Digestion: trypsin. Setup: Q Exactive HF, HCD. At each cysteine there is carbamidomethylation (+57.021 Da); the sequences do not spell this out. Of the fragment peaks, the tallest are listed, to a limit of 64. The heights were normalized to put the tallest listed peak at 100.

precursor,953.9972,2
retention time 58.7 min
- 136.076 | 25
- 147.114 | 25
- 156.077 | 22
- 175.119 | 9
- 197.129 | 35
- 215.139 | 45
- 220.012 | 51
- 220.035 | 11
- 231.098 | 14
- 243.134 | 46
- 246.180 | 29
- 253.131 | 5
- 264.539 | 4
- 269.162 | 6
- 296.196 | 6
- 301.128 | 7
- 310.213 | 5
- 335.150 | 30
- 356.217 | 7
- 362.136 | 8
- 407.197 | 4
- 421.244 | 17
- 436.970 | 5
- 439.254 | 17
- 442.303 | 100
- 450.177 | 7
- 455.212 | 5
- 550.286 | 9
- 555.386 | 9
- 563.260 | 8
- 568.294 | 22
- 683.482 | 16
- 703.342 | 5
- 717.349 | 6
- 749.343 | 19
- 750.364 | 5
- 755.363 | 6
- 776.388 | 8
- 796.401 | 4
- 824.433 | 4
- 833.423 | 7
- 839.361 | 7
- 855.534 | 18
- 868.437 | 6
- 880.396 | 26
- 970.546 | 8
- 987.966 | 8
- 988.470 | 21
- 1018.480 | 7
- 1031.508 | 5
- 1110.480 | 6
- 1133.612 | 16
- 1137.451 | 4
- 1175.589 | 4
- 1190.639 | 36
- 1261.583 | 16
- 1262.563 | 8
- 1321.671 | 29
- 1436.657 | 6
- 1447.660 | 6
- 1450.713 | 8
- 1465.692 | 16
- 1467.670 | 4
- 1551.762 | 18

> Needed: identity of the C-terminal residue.
The residue is lysine (K).

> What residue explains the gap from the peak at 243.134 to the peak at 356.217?
The gap amounts to 113.083; the matching residue is leucine or isoleucine (L/I) at residue mass 113.084.

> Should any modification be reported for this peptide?
Negative.

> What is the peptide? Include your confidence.
ELLTEMGYDGDKIPVVK
Assignment confidence: very high, 99%

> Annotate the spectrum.
136.076: Y immonium
147.114: y1
197.129: int. PV
215.139: a2
231.098: int. TE
243.134: b2
246.180: y2
296.196: int. PVV
310.213: int. IPV
356.217: b3
362.136: int. TEM
439.254: b4-H2O
442.303: y4
555.386: y5
568.294: b5-H2O
683.482: y6
717.349: b6
776.388: y14++
824.433: y15-NH3++
855.534: y8
970.546: y9
1133.612: y10
1190.639: y11
1321.671: y12
1447.660: b13-H2O
1450.713: y13
1465.692: b13
1551.762: y14

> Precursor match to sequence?
+2.1 ppm, based on a calculated m/z of 953.9952.

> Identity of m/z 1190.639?
The ion observed at m/z 1190.639 is y11. It represents the last 11 residues (GYDGDKIPVVK), charge 1+.

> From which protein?
Elongation factor Tu (EfTuM, Q86NS6), residues 225 to 241; the same sequence is also encoded elsewhere (other genes: 1).